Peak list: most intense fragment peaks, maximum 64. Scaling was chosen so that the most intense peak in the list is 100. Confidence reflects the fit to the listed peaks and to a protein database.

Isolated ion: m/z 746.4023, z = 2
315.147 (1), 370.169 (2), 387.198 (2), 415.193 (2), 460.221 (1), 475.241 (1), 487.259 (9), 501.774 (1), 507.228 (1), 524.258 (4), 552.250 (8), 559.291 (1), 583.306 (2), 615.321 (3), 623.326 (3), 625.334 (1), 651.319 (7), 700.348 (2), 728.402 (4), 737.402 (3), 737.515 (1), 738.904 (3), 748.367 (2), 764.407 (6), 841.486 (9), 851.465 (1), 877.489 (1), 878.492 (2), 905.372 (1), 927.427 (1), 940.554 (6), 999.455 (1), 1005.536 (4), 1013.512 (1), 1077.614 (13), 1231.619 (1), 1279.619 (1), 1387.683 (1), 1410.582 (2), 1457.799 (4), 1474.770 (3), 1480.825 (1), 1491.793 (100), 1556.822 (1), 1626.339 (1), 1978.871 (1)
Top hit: GGSNVHVILQPNTR (0.90)
Chemical formula: C63H106N22O20
Calculated mass: 1490.7954 Da
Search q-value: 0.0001
Taxon: Mus musculus
Precursor neutral mass: 1490.790 Da
Cleavage: one end was not made by the enzyme
Order taken from the database: G1-V5, P11-R14
Annotation: 387.198 -> a5; 415.193 -> b5; 487.259 -> y4; 524.258 -> a6; 552.250 -> b6; 615.321 -> y5; 623.326 -> a7; 651.319 -> b7; 728.402 -> y6; 737.402 -> precursor-18^2; 764.407 -> b8; 841.486 -> y7; 877.489 -> b9; 940.554 -> y8; 1005.536 -> b10; 1077.614 -> y9; 1491.793 -> precursor

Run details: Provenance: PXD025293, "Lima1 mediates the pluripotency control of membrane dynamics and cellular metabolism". The sample was prepared from Mus musculus. Recorded for this sample: treatment: proximity-dependent biotinylation of Lima1 interactors; extract: anti-biotin antibody enrichment of biotinylated peptides. The proteins underwent trypsin digestion. Data were collected on timsTOF Pro. Charge deconvolution was applied to those fragments whose charge was readable.